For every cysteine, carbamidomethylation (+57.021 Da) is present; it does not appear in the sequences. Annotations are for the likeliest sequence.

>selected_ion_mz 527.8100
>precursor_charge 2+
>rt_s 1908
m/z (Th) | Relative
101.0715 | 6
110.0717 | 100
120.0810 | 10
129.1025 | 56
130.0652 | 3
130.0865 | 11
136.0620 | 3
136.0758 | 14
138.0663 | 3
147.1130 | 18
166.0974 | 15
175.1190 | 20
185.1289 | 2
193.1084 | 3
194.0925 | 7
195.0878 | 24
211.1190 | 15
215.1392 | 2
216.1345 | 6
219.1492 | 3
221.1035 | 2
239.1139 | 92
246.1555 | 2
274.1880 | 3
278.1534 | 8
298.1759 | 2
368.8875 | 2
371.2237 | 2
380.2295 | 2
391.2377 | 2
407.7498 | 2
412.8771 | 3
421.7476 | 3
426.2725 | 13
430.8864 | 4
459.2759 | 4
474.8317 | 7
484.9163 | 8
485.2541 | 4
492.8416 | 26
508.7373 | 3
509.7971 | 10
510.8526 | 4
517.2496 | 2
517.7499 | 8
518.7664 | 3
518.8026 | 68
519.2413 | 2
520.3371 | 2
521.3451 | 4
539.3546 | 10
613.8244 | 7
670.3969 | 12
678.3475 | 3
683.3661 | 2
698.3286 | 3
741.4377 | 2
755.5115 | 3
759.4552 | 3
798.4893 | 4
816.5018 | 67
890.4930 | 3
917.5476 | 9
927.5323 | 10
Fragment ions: immonium H (110.0717); b2 (239.1139); precursor-H2O++ (518.8026); y7 (816.5018); y1-H2O (129.1025); y1 (147.1130); a2 (211.1190); internal PLSK (426.2725); internal PLSKLM (670.3969); y1-NH3 (130.0865); internal PLSKL (539.3546); y8 (917.5476); y2 (278.1534); internal SK (216.1345); y8++ (459.2759); y7-H2O (798.4893); b8-H2O (890.4930); b7-H2O (759.4552); b7-H2O++ (380.2295); b2-H2O (221.1035); internal PLS (298.1759); y3 (391.2377)
Suggested sequence: HTPLSKLMK (0.98)
Modifications: none
Chemical formula: C47H83N13O12S
Calculated mass: 1053.6005 Da
Mass error: +4.7 ppm
Bond coverage: 5 of 8
Residues whose order the peaks leave open: P3-K6

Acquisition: Source organism: Homo sapiens. Sample details: strain: K562; material: cytoplasmic fraction; extract: total protein; method: nanoLC-MS/MS Q Exactive Plus, data-dependent. Digestion enzyme: trypsin. Note that fragmentation was by HCD.